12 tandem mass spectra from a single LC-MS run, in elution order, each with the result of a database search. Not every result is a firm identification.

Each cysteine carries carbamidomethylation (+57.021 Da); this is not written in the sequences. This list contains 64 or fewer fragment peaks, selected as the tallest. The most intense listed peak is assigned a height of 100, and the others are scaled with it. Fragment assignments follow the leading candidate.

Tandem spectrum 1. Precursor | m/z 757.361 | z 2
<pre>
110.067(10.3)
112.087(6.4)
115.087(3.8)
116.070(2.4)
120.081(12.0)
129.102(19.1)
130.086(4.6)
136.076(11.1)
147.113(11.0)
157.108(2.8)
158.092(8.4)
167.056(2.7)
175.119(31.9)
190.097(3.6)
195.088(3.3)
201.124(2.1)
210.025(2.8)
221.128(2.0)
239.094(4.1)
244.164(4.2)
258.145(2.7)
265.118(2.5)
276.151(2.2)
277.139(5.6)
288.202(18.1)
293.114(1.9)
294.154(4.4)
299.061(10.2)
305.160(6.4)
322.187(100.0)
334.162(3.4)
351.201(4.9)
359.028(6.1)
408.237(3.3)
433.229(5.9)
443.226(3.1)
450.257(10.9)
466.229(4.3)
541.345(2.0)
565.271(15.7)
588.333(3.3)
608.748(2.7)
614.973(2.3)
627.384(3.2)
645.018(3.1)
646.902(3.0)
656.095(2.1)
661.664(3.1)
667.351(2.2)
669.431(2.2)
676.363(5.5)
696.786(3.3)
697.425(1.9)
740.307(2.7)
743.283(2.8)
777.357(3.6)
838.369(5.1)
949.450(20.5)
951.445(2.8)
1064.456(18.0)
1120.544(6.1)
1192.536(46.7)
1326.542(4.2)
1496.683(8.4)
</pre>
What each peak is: y1 +R (175.119), y2 +F (322.187), y5 +GAD (565.271), y8 +GTD (838.369), y10 +PE (1064.456), b3 +VGH (294.154), b4 +R (450.257), b9 (949.450), b12 +GAD (1192.536), y1-H2O (157.108), y1-NH3 (158.092), y2-NH3 (305.160), b4-NH3 (433.229), b9-H2O²⁺ (466.229), a2 (129.102), internal-GH (195.088), imm. R-NH3 (112.087), imm. F (120.081)
Ranked matches:
#1 VGHRPEGTDGADFR | high, 90%
Residues whose order the peaks leave open: V1-H3, P5-E6, G7-D9, G10-D12

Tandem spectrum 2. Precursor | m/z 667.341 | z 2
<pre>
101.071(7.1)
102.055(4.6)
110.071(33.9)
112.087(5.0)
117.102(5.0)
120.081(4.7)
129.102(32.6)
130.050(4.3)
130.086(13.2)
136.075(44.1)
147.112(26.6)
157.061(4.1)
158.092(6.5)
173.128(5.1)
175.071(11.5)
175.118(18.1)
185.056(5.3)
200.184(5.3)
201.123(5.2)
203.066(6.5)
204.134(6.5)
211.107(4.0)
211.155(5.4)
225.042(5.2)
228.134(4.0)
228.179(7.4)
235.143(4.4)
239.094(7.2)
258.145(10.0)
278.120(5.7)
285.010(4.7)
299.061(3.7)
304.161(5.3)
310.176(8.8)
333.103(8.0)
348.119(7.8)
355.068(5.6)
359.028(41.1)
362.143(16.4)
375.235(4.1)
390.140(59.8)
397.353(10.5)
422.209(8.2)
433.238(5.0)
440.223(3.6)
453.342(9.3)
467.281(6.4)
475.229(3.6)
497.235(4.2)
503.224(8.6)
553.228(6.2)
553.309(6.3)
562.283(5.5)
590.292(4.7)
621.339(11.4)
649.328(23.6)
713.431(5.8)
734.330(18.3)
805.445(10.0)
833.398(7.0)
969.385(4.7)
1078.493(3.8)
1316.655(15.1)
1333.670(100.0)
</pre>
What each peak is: y1 +R (175.118), y9 (1078.493), y1-NH3 (158.092), a2 (228.179), imm. Q (101.071), imm. R-NH3 (112.087)
Ranked matches:
#1 RVIAACQTQMR | low, 55%
#2 another sequence or form | low, 45%

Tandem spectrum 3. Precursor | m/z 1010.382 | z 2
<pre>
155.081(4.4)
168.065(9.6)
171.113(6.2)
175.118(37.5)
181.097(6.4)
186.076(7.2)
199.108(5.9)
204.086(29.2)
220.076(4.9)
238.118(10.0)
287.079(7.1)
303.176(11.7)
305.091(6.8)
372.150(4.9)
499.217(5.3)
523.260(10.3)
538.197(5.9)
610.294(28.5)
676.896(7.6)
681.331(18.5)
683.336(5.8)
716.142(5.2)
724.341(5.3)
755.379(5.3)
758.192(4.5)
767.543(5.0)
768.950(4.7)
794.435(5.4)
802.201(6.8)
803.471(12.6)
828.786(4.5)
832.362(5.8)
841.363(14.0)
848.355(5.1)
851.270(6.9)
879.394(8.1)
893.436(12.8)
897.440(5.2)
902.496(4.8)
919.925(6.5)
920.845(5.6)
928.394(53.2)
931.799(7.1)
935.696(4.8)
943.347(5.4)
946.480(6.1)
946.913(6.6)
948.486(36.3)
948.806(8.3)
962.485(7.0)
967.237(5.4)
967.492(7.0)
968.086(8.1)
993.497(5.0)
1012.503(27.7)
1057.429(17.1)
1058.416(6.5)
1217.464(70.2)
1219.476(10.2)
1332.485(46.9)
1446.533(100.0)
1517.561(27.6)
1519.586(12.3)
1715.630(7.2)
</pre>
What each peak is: y1 +R (175.118), y2 +Q (303.176), y4 +GY (523.260), y5 +S (610.294), y6 +A (681.331), y7 +C (841.363), y8 +S (928.394), y9 +E (1057.429), y10 +C (1217.464), y11 +D (1332.485), y12 +N (1446.533), y13 +A (1517.561), b3 +CSG (305.091), b3-H2O (287.079), a2 (220.076), internal-GP (155.081), internal-PT-CO (171.113), internal-PT-H2O (181.097), internal-PT (199.108), internal-PTAND (499.217)
Ranked matches:
#1 CSGPTANDCESCASGYQR | very high, 99%
Residues whose order the peaks leave open: C1-G3, P4-T5, G15-Y16

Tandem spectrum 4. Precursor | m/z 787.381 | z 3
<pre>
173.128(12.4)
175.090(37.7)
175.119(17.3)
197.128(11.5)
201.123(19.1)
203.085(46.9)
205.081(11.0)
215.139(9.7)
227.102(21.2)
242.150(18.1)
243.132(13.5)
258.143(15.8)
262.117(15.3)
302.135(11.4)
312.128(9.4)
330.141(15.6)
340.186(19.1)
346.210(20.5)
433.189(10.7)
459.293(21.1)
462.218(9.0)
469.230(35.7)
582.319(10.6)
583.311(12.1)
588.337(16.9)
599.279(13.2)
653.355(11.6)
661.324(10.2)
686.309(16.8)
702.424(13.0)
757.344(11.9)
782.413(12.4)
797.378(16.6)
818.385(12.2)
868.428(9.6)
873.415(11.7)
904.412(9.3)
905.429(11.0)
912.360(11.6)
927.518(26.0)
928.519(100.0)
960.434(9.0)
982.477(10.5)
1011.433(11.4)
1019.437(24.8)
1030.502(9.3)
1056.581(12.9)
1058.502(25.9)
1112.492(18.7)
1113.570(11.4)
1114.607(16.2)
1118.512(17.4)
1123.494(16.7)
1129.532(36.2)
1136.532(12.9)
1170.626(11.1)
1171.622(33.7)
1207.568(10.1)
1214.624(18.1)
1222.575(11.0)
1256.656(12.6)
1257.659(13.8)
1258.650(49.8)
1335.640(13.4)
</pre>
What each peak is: y4 (462.218), y5 +H (599.279), y6 +S (686.309), y7 +A (757.344), y8 +F (904.412), y9 +D (1019.437), y10 +V (1118.512), b2 +FN (262.117), b10 (1058.502), b11 +A (1129.532), y2-NH3 (201.123), a10 (1030.502)
Ranked matches:
#1 FNAANRPTGEAIVDFASHDEAK | high, 90%
Residues whose order the peaks leave open: F1-N2, A3-E10, D19-K22
Probably co-isolated: AMISGGGAPEIEIAQK (2+, m/z 786.41): b2 (203.085), y3 (346.210), y4 (459.293), y5 (588.337), y8 (927.518)

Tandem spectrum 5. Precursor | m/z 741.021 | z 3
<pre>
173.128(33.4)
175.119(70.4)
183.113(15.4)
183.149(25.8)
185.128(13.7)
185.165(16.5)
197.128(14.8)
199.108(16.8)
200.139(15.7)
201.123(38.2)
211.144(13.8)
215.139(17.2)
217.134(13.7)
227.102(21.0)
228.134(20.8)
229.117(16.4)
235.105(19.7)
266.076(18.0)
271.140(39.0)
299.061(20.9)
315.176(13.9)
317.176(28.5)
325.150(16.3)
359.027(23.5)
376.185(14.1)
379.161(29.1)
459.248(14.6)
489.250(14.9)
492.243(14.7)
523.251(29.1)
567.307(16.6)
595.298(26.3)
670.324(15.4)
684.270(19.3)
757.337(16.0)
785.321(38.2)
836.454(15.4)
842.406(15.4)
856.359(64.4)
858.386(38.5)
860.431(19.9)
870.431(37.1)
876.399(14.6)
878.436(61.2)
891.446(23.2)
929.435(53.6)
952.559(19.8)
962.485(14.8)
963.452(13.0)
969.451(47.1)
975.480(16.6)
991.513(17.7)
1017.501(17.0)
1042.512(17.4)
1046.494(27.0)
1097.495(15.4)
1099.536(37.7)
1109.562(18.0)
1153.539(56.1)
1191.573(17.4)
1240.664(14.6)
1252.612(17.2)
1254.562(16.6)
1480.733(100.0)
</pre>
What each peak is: y1 +R (175.119), y5 (684.270), y6 +T (785.321), y7 +A (856.359), y8 +I (969.451), b2 +VT (201.123), b5 +WAH (595.298), b10 (1153.539), b11 +V (1252.612), b2-H2O (183.113), a2 (173.128), a5 (567.307)
Ranked matches:
#1 VTWAHPEFGQVIATCSFDR | high, 90%
Residues whose order the peaks leave open: V1-T2, W3-H5, P6-Q10, C15-D18
Probably co-isolated: VGNLGLATSFFNDK (2+, m/z 741.88): b3 (271.140), y3 (376.185), y4 (523.251), y8 (929.435), y9 (1042.512), y10 (1099.536)

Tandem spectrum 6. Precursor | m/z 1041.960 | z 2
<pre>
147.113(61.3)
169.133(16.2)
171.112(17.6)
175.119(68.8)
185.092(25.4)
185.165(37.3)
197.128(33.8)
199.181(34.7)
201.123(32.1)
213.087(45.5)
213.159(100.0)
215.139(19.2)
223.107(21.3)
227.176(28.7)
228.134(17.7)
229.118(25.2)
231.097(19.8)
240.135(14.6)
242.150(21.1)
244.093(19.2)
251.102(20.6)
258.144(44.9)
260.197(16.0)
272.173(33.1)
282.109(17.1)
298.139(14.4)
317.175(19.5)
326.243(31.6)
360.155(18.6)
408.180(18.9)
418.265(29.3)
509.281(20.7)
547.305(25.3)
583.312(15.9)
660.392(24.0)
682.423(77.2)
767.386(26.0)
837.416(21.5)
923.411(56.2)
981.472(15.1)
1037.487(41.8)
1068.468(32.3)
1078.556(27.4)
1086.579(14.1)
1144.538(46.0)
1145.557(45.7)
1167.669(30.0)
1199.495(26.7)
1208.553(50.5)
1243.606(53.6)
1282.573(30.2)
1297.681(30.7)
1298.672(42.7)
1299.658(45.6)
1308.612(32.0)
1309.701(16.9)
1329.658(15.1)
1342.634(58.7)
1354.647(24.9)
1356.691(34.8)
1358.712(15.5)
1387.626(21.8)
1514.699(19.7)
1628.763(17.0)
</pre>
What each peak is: y1 +K (147.113), y5 (583.312), y10 (1208.553), b3 +GAD (244.093)
Ranked matches:
#1 GADCCVLVYDVTM[Oxidation]TSTFK | low, 60%
#2 another sequence or form | low, 40%

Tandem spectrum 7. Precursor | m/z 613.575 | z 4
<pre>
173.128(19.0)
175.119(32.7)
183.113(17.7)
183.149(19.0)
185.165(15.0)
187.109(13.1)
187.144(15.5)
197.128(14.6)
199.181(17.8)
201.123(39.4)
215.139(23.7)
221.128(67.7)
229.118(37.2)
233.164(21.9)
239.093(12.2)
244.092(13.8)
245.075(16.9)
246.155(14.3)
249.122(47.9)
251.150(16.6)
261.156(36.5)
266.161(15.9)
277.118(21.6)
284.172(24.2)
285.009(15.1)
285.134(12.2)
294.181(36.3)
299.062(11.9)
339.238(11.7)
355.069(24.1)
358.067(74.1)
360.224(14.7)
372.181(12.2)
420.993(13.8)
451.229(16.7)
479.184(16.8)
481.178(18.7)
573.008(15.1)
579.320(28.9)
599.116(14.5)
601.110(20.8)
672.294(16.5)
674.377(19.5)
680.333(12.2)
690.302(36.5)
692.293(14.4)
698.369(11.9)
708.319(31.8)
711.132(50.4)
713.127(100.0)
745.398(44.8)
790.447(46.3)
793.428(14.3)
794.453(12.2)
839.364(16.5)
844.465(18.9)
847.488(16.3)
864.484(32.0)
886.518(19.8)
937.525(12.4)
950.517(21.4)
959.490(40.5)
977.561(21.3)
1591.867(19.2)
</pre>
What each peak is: y2 +HK (284.172), y6 (745.398), y7 +V (844.465), y8 +D (959.490), b2 +LD (229.118), y2-H2O (266.161), a2 (201.123)
Ranked matches:
#1 LDENPLKPTLEEIDVANYLHK | high, 90%
Residues whose order the peaks leave open: L1-D2, E3-I13, A16-L19, H20-K21

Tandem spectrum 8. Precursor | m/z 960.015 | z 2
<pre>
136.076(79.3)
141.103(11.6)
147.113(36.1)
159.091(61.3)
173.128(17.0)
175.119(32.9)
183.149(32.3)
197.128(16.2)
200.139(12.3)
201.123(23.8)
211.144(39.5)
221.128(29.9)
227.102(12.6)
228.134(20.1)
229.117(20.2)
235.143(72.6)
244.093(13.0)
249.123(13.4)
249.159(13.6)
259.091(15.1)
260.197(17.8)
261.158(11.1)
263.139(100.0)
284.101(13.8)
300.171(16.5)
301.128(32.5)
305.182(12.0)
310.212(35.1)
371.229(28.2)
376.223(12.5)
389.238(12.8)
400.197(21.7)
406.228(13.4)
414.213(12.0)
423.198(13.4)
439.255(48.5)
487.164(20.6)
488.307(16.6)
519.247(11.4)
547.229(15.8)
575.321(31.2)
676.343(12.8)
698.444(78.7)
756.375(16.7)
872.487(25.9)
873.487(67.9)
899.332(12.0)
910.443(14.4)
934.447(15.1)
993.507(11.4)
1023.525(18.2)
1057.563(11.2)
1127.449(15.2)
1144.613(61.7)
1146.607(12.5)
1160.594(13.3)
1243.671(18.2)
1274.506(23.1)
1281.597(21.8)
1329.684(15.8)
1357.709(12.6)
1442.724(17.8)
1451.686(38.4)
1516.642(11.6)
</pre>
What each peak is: y1 +K (147.113), y2 +I (260.197), y3 +E (389.238), y4 +V (488.307), y6 +PL (698.444), y9 +TEE (1057.563), y10 +S (1144.613), y11 +V (1243.671), y12 +N (1357.709), b2 +VY (263.139), b3 +I (376.223), b5 +WN (676.343), y3-H2O (371.229), a2 (235.143), internal-PLV (310.212), internal-WNV (400.197), internal-IWN (414.213), internal-EPLV (439.255), imm. Y (136.076), imm. W (159.091)
Ranked matches:
#1 VYIWNVSTEEPLVEIK | very high, 99%
Residues whose order the peaks leave open: V1-Y2, T8-E10, P11-L12

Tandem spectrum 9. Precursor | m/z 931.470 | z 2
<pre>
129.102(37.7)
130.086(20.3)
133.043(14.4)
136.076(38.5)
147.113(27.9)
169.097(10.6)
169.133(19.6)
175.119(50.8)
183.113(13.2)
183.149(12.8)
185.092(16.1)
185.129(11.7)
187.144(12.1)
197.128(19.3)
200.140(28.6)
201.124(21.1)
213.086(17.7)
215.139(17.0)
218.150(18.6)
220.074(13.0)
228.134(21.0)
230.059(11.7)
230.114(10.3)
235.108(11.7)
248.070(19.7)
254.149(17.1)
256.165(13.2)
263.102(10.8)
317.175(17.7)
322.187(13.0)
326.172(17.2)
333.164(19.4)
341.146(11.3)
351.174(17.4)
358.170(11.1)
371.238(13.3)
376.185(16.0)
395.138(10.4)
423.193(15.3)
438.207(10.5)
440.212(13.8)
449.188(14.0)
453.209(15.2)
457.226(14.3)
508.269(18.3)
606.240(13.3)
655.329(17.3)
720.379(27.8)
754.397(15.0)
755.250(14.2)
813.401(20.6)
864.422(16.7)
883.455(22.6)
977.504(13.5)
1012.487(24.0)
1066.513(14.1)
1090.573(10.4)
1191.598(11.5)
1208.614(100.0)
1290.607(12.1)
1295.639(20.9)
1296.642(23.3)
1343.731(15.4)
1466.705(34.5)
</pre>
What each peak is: y1 +K (147.113), y2 +A (218.150), b3 +NVH (351.174), b4 +S (438.207), b7 +LDF (813.401), y1-H2O (129.102), y1-NH3 (130.086), y2-H2O (200.140), y2-NH3 (201.124), b3-H2O (333.164)
Ranked matches:
#1 NVHSLDFILDDFDIAK | high, 90%
Residues whose order the peaks leave open: N1-H3, L5-F7, I8-I14

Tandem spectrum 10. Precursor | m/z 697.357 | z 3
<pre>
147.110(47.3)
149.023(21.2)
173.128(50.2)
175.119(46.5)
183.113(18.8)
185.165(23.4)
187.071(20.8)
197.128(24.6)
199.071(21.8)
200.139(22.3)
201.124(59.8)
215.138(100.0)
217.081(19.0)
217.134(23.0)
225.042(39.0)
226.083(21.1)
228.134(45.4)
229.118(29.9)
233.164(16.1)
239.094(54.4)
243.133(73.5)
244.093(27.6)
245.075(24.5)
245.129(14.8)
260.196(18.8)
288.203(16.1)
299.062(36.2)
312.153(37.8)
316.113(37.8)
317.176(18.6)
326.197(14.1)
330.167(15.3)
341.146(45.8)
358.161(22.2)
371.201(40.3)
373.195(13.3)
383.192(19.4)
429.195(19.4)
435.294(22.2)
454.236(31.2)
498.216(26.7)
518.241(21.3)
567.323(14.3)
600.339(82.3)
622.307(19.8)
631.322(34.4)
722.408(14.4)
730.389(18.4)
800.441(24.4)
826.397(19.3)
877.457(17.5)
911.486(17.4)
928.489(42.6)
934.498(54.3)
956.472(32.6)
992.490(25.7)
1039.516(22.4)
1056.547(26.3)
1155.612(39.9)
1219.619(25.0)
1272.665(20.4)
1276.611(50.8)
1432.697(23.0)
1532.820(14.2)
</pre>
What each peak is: y3 +HSK (371.201), y4 +M[Oxidation] (518.241), y5 +L (631.322), y6 +V (730.389), y7 +F (877.457), y8 +D (992.490), y10 +VQ (1219.619), b2 +LE (243.133), b3 +S (330.167), y5-CH4SO (567.323), y8-CH4SO (928.489), y9-CH4SO (1056.547), y10-CH4SO (1155.612), b3-H2O (312.153), a2 (215.138), internal-ADE (316.113), internal-DEI (358.161), internal-LADE (429.195)
Ranked matches:
#1 LESLADEIVQDFVLM[Oxidation]HSK | very high, 99%
Residues whose order the peaks leave open: L1-E2, L4-I8, V9-Q10, H16-K18

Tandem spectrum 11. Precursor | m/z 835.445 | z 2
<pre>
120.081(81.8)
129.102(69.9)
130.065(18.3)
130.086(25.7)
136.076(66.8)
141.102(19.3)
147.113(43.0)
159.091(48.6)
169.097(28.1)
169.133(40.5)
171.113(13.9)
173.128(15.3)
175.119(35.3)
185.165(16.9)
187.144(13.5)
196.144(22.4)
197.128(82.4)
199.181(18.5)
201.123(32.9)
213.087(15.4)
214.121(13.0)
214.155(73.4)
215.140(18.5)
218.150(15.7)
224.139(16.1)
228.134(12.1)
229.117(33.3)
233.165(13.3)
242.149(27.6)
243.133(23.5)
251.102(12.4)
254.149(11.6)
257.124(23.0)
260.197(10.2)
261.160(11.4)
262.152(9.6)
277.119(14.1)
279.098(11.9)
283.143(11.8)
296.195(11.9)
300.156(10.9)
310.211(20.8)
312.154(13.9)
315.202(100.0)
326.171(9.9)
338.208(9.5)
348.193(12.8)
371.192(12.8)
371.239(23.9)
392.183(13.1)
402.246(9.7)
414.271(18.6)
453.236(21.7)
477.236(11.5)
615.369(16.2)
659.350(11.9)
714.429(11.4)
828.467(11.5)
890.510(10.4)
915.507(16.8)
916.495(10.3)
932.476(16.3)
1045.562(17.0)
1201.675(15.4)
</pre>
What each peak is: y1 +K (147.113), y2 +A (218.150), y3 +P (315.202), y4 +V (414.271), b2 +QI (242.149), y1-H2O (129.102), y1-NH3 (130.086), y2-NH3 (201.123), b2-H2O (224.139), b3-NH3 (338.208), b4-NH3 (453.236), a2 (214.155), internal-EVP (326.171), internal-FSL (348.193), internal-LDY (392.183), internal-SLFE (477.236), imm. F (120.081), imm. Y (136.076)
Ranked matches:
#1 QILDYFSLFEVPAK | high, 90%
Residues whose order the peaks leave open: Q1-I2, L3-E10

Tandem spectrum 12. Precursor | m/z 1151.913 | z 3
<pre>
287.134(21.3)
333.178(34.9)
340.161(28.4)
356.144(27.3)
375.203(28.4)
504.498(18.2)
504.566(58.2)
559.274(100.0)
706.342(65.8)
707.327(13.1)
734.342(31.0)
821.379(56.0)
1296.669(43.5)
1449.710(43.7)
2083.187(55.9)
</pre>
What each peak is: y3 +GEK (333.178), y5 +PE (559.274), y6 +F (706.342), y12 (1449.710), b3 +NIF (375.203), internal-PEE (356.144)
Ranked matches:
#1 NIFVSPFLNFDPSILVSNPEEQFIFPEGEK | low, 60%
#2 another sequence or form | low, 40%

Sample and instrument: Origin (species): Schistosoma mansoni. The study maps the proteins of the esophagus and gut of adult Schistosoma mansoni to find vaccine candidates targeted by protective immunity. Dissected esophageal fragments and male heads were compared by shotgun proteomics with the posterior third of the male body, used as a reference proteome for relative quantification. Recorded for this sample: material: male head; time: adult, 45 days after mouse infection; sex: male. The peptides result from digestion with trypsin.